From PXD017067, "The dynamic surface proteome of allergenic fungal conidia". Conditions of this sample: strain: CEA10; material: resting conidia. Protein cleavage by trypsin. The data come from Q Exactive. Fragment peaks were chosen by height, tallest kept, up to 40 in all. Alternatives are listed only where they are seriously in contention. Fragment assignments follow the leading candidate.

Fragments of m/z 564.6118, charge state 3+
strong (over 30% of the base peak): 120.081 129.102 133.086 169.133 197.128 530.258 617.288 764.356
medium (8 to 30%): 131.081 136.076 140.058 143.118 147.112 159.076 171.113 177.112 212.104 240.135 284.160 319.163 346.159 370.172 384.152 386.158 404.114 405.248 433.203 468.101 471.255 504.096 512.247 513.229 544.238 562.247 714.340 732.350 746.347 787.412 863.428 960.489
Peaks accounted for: [(120.081, "imm(F)"), (129.102, "y1-H2O"), (143.118, "a2"), (147.112, "y1"), (169.133, "internal PV-CO"), (171.113, "b2"), (197.128, "internal PV"), (212.104, "internal PN"), (284.160, "internal SPV"), (319.163, "y3"), (384.152, "internal PNGD"), (433.203, "y4"), (471.255, "b5"), (512.247, "y5-H2O"), (513.229, "y5-NH3"), (530.258, "y5"), (617.288, "y6"), (714.340, "b8-H2O"), (732.350, "b8"), (746.347, "y7-H2O"), (764.356, "y7"), (863.428, "y8")]
Sequence: GIKGDSSSPVFSPNGDK (0.99)
Modified residues: none; Precursor mass error: -1.6 ppm; From protein: Dipeptidyl-peptidase 5 (AFUA_2G09030, P0C959); Measured neutral mass: 1690.814 Da